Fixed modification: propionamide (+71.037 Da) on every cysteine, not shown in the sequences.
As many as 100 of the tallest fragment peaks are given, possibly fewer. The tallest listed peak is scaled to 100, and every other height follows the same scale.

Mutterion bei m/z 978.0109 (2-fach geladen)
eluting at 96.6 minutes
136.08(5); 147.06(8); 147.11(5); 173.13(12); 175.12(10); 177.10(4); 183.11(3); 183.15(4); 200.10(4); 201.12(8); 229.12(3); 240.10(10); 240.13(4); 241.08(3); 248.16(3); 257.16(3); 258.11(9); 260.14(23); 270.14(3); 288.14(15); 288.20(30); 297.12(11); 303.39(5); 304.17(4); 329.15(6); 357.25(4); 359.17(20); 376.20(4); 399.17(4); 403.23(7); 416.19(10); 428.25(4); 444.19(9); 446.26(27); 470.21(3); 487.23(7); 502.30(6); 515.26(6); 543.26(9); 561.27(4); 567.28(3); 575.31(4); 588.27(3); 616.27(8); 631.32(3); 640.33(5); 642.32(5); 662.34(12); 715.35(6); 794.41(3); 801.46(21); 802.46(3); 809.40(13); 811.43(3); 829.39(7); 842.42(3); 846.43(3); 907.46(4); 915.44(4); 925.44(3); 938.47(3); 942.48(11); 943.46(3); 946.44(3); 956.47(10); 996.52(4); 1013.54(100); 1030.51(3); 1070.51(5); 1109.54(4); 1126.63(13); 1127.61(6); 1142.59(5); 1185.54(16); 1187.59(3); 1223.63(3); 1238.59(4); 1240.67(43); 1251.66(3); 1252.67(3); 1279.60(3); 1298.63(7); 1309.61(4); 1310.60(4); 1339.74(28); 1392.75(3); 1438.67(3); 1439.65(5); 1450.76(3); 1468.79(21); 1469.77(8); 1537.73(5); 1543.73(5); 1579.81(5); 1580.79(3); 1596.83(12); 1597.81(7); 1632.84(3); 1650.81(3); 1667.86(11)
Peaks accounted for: y1 +R at 175.12 | y2 +L at 288.20 | y3 +D at 403.23 | y4 +V at 502.30 | y6 +WI at 801.46 | y8 +PD at 1013.54 | y9 +I at 1126.63 | y10 +N at 1240.67 | y11 +V at 1339.74 | y12 +E at 1468.79 | y13 +Q at 1596.83 | y14 +A at 1667.86 | b2 +CL at 288.14 | b3 +A at 359.17 | b4 +Q at 487.23 | b5 +E at 616.27 | b6 +V at 715.35 | b7 +N at 829.39 | b8 +I at 942.48 | y8-NH3 at 996.52 | y10-NH3 at 1223.63 | y12-H2O at 1450.76 | y13-NH3 at 1579.81 | b4-NH3 at 470.21 | b8-NH3 at 925.44 | b14-NH3 at 1650.81 | a1 at 147.06 | a2 at 260.14 | AQ internal at 200.10 | EV-CO internal at 201.12 | EV internal at 229.12 | QE-H2O internal at 240.10 | QE internal at 258.11 | AQE internal at 329.15 | PDW internal at 399.17
Sequence: CLAQEVNIPDWIVDLR
Certainty: very strong
Molecular formula: C87H139N23O26S
Error: +4.6 ppm
Explained intensity: 57%
Cleavages seen: 12 of 15
Source protein: Ribosomal biogenesis protein LAS1L (LAS1L, Q9Y4W2)
Organism: Homo sapiens
Precursor neutral mass: 1954.007 Da
Order not fixed by the main ion series: C1-L2, P9-D10, W11-I12

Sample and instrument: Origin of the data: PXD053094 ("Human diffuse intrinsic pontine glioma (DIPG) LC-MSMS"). Sample from Homo sapiens. Conditions of this sample: material: anti-Flag immunoprecipitate from whole-cell lysate; extract: Flag affinity pull-down, SDS-PAGE gel bands. Proteins were cut into peptides with trypsin. Fragmentation was carried out by HCD, with Q Exactive HF as the instrument.